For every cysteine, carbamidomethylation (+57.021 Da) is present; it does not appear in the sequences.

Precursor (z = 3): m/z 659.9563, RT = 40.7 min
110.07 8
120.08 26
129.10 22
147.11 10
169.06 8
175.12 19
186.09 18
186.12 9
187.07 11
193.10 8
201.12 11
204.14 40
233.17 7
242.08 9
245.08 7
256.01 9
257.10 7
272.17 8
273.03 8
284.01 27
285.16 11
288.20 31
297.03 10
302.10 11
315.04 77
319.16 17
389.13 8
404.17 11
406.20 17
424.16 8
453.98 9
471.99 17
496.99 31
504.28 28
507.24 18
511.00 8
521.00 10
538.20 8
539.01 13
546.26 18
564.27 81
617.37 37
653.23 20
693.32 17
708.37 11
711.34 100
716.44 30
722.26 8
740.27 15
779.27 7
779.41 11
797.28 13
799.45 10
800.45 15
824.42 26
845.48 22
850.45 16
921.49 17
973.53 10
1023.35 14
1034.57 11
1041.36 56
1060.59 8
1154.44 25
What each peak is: y1 +K = 147.11; y2 +G = 204.14; y3 +D = 319.16; y4 +S = 406.20; y5 +T = 507.24; y6 +G = 564.27; y7 +F = 711.34; y8 +L = 824.42; b4 = 424.16; b6 +GG = 538.20; b7 +D = 653.23; b8 +S = 740.27; b9 +G = 797.28; b11 +ED = 1041.36; b12 +L = 1154.44; y1-18 = 129.10; y2-18 = 186.12; y6-18 = 546.26; y7-18 = 693.32; b8-18 = 722.26; b9-18 = 779.27; b11-18 = 1023.35; int(GE-18) = 169.06; int(GE) = 187.07; int(ED) = 245.08; int(GED) = 302.10; int(DSGE) = 389.13; imm H = 110.07; imm F = 120.08
Peptide: HN(deam)GNGGDSGEDLLFGTSDGK
Probability correct: 0.65
Lower-ranked matches: HNGN(deam)GGDSGEDLLFGTSDGK 0.35
Taxon: Homo sapiens

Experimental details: Source species: Homo sapiens. Method used for fragmentation: HCD.